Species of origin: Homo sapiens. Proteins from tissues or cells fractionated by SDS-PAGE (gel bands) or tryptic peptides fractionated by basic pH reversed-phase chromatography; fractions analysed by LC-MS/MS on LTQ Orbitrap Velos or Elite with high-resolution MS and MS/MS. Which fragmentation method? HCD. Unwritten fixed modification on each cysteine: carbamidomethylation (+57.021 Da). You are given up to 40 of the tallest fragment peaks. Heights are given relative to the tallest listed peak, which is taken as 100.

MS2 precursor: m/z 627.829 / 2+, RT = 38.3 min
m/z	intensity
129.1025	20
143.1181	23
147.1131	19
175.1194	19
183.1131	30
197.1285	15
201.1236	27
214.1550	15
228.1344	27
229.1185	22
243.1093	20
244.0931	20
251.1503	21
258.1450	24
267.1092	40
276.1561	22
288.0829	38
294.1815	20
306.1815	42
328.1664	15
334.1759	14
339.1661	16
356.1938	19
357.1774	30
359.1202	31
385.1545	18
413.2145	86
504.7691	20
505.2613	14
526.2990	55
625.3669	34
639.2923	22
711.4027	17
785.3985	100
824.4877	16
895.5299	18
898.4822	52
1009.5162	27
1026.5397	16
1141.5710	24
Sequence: LN[+0.9840]QLCVLHEK
Confidence in the match: 98%
Mods: deamidation on N2; Chemical formula: C54H91N15O17S; Explained intensity: 62%; Bonds covered: 9 of 9; Observed mass: 1253.643 Da; Residues the ladder does not order: none
Peak identities: y1-H2O (129.1025) | y1 (147.1131) | a2 (201.1236) | b2 (229.1185) | internal N[+0.9840]Q (244.0931) | internal LH (251.1503) | y2-H2O (258.1450) | internal HE (267.1092) | y2 (276.1561) | b3-H2O (339.1661) | b3 (357.1774) | y3 (413.2145) | y8-H2O++ (504.7691) | y8-NH3++ (505.2613) | y4 (526.2990) | y5 (625.3669) | y6 (785.3985) | y7 (898.4822) | y8-NH3 (1009.5162) | y8 (1026.5397) | y9 (1141.5710)